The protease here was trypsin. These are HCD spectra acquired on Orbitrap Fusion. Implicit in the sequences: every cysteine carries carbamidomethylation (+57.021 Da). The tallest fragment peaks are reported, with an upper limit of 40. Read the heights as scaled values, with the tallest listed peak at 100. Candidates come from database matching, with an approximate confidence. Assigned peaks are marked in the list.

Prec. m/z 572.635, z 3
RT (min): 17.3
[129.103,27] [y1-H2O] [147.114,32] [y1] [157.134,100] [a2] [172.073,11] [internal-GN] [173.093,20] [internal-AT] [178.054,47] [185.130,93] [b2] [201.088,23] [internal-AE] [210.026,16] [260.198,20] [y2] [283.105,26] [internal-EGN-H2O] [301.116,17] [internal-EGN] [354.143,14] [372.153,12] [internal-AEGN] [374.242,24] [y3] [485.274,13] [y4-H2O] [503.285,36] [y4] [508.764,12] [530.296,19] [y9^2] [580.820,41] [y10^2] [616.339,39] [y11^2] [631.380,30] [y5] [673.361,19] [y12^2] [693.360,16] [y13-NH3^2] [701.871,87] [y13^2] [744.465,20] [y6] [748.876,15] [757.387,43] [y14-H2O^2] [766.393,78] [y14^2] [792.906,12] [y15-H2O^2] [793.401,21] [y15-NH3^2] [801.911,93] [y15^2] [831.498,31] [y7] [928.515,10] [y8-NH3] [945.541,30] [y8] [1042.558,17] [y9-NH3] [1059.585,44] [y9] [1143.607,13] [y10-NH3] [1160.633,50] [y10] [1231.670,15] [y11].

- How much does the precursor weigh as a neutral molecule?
  By the relation M = (m/z − 1.00728) × 3, M is 1714.883 Da.

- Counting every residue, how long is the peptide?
  It contains 16 residues.

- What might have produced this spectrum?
  IAEGNATNNSLKENLK (99%)